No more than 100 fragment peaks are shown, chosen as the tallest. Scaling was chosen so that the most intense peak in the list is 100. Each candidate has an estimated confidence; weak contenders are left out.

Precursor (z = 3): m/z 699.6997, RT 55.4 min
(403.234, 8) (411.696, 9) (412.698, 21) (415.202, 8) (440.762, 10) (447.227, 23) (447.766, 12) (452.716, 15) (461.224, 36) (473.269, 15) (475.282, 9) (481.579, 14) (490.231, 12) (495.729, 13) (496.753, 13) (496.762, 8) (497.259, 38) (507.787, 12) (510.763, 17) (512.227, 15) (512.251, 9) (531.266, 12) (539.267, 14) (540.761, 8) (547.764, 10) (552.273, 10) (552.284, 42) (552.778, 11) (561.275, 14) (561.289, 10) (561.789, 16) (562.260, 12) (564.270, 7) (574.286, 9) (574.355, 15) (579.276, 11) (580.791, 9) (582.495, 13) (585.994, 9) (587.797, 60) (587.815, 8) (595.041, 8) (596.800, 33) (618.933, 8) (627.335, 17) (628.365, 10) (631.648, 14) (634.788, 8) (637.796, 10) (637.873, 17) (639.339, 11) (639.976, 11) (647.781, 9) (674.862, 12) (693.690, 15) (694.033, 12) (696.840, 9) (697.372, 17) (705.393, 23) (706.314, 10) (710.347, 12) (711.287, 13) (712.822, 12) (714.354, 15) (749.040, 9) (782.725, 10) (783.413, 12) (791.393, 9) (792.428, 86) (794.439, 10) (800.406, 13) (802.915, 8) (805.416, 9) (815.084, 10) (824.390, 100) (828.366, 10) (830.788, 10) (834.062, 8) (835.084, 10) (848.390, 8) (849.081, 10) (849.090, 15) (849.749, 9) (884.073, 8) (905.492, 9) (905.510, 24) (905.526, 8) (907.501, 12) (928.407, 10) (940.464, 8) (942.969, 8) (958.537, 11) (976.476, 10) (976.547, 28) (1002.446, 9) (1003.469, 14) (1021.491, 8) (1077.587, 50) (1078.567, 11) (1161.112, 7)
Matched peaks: 475.28: y5, 574.36: y6 +V, 705.39: y7 +M, 792.43: y8 +S, 905.51: y9 +I, 976.55: y10 +A, 1077.59: y11 +T, 710.35: b7, 824.39: b8 +N, 412.70: b8++, 461.22: b9++ +P, 510.76: b10++ +V, 561.29: b11++ +T, 596.80: b12++ +A, 958.54: y10-H2O, 628.37: y13-H2O++, 452.72: b9-NH3++, 1003.47: b10-NH3, 552.27: b11-H2O++, 552.78: b11-NH3++, 587.80: b12-H2O++, 802.92: b16-H2O++, 693.69: precursor-H2O+++, 694.03: precursor-NH3+++
Match: ISHGISDNPVTAISMVALGSK, 99%
Modifications: none
Elemental formula: C90H153N25O30S
Monoisotopic mass: 2096.0936 Da
Protein: Coenzyme A biosynthesis bifunctional protein CoaBC (coaBC, A0ABY6HPT9)
Residues: 119-139
Organism: Candidatus Lokiarchaeum
Neutral mass: 2096.077 Da

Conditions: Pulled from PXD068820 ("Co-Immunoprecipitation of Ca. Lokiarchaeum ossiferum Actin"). The sample was taken from Candidatus Lokiarchaeum ossiferum. Conditions of this sample: material: formaldehyde-crosslinked cell lysate; treatment: anti-Lokiactin antibody pull-down; extract: immunoprecipitation, on-bead digest. Peptides were generated by digestion with trypsin. Note that the instrument was timsTOF HT.